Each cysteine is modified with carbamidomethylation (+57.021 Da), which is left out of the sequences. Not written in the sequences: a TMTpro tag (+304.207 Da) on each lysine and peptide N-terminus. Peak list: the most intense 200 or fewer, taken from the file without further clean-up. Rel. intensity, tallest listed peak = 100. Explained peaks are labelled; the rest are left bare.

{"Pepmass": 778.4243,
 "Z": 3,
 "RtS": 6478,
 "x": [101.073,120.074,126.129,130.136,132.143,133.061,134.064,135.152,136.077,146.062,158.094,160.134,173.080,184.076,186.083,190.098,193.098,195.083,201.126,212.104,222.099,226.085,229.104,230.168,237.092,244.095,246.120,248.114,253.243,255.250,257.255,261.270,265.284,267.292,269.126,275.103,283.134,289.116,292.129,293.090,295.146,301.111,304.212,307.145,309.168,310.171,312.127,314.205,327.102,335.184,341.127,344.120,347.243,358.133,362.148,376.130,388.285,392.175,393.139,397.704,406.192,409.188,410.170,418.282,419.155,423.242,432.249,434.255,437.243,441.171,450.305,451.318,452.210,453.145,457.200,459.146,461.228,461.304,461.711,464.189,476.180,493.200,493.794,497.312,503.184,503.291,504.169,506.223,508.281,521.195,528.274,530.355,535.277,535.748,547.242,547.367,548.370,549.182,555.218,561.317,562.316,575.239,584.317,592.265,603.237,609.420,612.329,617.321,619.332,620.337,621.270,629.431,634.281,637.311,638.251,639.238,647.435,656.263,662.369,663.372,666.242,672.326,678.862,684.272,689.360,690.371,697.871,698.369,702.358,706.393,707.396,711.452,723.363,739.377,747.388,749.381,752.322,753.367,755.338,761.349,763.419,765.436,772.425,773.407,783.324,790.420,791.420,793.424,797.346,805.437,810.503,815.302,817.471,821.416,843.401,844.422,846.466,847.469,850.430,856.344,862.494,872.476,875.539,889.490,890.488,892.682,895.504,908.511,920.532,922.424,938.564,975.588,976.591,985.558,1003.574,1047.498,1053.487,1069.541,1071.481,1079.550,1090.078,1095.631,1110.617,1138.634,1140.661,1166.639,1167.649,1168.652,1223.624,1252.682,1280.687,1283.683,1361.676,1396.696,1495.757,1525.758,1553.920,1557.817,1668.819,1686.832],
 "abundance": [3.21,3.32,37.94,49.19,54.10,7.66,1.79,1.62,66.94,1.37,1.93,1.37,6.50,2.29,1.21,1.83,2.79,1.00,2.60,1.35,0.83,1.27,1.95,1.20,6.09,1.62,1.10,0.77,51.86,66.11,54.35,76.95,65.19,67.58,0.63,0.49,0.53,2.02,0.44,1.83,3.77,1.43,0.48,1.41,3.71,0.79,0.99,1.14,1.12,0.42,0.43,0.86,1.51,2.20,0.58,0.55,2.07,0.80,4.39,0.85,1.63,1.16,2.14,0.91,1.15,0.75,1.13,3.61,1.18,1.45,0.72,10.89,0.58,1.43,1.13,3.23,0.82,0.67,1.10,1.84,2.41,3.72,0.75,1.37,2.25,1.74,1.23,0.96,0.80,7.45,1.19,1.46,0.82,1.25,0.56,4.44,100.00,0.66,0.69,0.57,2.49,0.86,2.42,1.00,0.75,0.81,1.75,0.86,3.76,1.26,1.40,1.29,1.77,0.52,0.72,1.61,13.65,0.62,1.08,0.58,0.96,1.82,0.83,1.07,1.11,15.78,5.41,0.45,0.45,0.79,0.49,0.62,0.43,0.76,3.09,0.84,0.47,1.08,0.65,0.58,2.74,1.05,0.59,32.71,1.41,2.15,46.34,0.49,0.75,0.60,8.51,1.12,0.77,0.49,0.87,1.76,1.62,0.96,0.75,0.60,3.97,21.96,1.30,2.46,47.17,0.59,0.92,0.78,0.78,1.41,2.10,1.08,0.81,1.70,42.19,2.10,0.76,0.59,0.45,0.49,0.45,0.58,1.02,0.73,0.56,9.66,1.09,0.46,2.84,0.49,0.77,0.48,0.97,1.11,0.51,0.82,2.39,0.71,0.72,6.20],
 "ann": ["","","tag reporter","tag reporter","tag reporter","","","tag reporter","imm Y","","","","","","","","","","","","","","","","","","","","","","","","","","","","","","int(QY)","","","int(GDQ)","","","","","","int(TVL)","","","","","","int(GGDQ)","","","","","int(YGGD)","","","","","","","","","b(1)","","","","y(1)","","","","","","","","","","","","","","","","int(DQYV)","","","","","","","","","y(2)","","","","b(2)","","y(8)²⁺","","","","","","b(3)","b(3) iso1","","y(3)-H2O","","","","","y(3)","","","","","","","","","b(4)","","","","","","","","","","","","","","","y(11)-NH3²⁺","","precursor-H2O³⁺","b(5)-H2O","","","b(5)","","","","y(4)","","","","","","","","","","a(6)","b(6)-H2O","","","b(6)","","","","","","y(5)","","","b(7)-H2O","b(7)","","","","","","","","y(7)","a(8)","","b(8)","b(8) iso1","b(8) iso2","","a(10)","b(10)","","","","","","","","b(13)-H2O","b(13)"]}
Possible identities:
1. EQGATVLYGGDQYVPK - high, 99%
Mods: only the fixed ones | Bonds covered: 15 of 15 | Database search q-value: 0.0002

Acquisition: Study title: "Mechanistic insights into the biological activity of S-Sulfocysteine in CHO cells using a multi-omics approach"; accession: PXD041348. Sample from Cricetulus griseus. Proteolysis was carried out with trypsin. Instrument for these spectra: timsTOF Pro.